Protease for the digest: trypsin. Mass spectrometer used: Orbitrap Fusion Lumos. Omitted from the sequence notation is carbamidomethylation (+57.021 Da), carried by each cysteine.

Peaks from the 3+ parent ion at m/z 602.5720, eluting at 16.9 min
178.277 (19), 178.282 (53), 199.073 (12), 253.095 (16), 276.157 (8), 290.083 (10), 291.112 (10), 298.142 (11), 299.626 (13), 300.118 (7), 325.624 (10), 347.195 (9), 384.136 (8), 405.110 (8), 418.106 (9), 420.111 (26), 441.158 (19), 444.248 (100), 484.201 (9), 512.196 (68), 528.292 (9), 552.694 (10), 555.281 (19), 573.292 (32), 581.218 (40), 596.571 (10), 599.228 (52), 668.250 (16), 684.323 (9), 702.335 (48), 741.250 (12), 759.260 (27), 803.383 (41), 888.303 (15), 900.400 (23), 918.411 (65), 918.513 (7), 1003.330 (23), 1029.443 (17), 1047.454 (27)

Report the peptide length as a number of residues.
It contains 16 residues.

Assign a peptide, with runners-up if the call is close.
HDMGASCEDTEEPAEK 0.99

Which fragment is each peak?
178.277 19 unassigned
178.282 53 unassigned
199.073 12 unassigned
253.095 16 b2
276.157 8 y2
290.083 10 int. CE
291.112 10 b6-18^2
298.142 11 int. EPA
299.626 13 unassigned
300.118 7 b6^2
325.624 10 unassigned
347.195 9 y3
384.136 8 b3
405.110 8 int. CED
418.106 9 unassigned
420.111 26 unassigned
441.158 19 b4
444.248 100 y4
484.201 9 a5
512.196 68 b5
528.292 9 unassigned
552.694 10 b10^2
555.281 19 y5-18
573.292 32 y5
581.218 40 b6-18
596.571 10 precursor-18^3
599.228 52 b6
668.250 16 unassigned
684.323 9 y6-18
702.335 48 y6
741.250 12 b7-18
759.260 27 b7
803.383 41 y7
888.303 15 b8
900.400 23 y8-18
918.411 65 y8
918.513 7 unassigned
1003.330 23 b9
1029.443 17 y9-18
1047.454 27 y9

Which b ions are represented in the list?
b2, b3, b4, b5, b6, b7, b8, b9 and b10.

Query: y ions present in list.
y2, y3, y4, y5, y6, y7, y8 and y9.